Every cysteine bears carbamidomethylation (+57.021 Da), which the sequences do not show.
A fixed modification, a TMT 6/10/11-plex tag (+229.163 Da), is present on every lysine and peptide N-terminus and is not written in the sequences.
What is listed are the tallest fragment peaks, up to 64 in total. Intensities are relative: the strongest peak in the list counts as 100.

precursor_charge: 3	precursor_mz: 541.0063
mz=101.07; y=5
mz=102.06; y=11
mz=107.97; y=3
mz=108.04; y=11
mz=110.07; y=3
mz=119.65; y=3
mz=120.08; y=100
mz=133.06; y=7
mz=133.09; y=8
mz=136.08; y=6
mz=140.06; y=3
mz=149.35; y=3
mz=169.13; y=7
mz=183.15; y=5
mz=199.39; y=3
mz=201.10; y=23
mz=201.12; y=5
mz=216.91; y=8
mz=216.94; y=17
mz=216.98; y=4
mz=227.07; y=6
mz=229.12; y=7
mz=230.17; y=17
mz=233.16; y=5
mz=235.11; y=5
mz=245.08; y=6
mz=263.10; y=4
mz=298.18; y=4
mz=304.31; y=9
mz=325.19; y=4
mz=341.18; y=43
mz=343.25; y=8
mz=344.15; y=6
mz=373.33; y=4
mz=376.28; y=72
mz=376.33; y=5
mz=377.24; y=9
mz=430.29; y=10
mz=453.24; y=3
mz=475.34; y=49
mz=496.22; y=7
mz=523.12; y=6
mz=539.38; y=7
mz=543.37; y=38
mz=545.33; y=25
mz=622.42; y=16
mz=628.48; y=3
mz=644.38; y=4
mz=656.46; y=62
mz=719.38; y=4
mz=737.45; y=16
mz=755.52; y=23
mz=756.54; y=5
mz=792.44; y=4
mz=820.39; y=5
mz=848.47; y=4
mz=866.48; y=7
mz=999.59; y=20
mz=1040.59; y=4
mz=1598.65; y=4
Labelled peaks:
mz,ion
376.28,y1 +K
475.34,y2 +V
622.42,y3 +F
737.45,y4 +D
866.48,y5 +E
343.25,b1 +L
430.29,b2 +S
543.37,b3 +L
656.46,b4 +I
755.52,b5 +V
999.59,b7 +ED
848.47,y5-H2O
201.12,internal SL
227.07,internal ED-H2O
229.12,internal VE
235.11,internal DF-CO
245.08,internal ED
263.10,internal DF
344.15,internal VED
102.06,Imm-E
120.08,Imm-F
230.17,cleaved tag
Suggested sequence: LSLIVEDFVK - confident, 99%
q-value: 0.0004; Protein: Glutamine amidotransferase-like class 1 domain-containing protein 1 (Gatd1, M0R4Z8); Location: 229-238; Taxon: Rattus norvegicus; Precursor neutral mass: 1619.997 Da; Order not shown by the fragments: none

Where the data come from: Sample source (organism): Rattus norvegicus. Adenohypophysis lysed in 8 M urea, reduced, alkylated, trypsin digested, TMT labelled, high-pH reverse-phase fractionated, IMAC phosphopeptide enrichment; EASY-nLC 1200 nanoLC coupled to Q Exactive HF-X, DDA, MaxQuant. The sample: material: adenohypophysis; multiplexed conditions: negative control and GnRH (gonadorelin) treated. Enzymatic digestion was performed using trypsin. Precursor fragmentation: HCD.